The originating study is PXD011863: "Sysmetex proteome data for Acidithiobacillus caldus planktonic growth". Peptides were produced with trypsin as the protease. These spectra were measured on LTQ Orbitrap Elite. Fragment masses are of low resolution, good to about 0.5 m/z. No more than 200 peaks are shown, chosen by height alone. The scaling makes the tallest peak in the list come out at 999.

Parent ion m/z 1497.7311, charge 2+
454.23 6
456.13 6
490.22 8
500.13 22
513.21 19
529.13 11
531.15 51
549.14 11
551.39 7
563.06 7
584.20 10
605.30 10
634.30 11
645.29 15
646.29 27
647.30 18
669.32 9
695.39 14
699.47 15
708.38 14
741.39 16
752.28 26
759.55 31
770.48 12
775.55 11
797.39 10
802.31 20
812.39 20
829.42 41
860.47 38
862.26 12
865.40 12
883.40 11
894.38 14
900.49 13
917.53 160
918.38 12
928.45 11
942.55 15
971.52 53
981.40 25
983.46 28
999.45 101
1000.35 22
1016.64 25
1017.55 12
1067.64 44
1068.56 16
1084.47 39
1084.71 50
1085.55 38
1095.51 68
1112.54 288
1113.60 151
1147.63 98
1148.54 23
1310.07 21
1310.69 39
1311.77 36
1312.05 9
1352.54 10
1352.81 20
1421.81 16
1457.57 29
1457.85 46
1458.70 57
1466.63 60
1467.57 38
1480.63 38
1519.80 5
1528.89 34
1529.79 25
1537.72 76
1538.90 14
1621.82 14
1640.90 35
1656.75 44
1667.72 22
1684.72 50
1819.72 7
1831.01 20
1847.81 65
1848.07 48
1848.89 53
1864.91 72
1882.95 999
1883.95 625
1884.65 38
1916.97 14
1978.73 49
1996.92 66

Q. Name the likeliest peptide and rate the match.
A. AIVNGEYDHLPEQAFYMVGTIDEAIAK - 0.98

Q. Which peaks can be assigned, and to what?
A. 531.15: y5 | 646.29: y6 | 759.55: y7 | 860.47: y8 | 917.53: y9 | 918.38: y9 M+1 | 971.52: a9 | 981.40: b9-H2O | 999.45: b9 | 1000.35: b9 M+1 | 1016.64: y10 | 1017.55: y10 M+1 | 1084.71: a10 | 1095.51: b10-NH3 | 1112.54: b10 | 1113.60: b10 M+1 | 1147.63: y11 | 1148.54: y11 M+1 | 1457.85: y13 | 1466.63: b13 | 1467.57: b13 M+1 | 1528.89: y14 | 1529.79: y14 M+1 | 1537.72: b14 | 1538.90: b14 M+1 | 1667.72: b15-NH3 | 1684.72: b15 | 1831.01: b16-NH3 | 1847.81: b16 | 1864.91: y17-H2O | 1882.95: y17 | 1883.95: y17 M+1 | 1978.73: b17

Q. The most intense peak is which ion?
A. Ion y17 is the peak at m/z 1882.95: the last 17 residues (PEQAFYMVGTIDEAIAK), charge 1+.